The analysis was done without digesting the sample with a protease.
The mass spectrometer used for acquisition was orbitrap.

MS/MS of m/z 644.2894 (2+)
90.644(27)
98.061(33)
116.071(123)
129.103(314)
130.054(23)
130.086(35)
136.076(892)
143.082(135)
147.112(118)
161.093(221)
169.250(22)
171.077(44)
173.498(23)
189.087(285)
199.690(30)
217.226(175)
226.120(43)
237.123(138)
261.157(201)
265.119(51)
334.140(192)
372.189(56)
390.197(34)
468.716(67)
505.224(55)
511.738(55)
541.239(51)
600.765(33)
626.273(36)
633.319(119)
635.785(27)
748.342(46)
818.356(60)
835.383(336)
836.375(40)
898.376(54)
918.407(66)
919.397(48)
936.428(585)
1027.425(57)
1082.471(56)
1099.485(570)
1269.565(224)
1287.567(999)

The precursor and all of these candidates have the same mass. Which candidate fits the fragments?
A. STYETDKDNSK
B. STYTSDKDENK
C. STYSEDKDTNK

Pick B, STYTSDKDENK. Number of matched b and y ions: 6 for A, 14 for B and 8 for C.

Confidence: 99%
Marked peaks:
y1-H2O	129.103
y1-NH3	130.086
immonium Y	136.076
y1	147.112
a2	161.093
b2-H2O	171.077
b2	189.087
internal TY-CO	237.123
y2	261.157
internal TY	265.119
b3-H2O	334.140
y3-H2O	372.189
y3	390.197
y8 2+	468.716
y4	505.224
y9-H2O 2+	541.239
y10 2+	600.765
y5	633.319
prec-NH3 2+	635.785
y6	748.342
y7-NH3	818.356
y7	835.383
b8	898.376
y8-H2O	918.407
y8-NH3	919.397
y8	936.428
b9	1027.425
y9-NH3	1082.471
y9	1099.485
prec	1287.567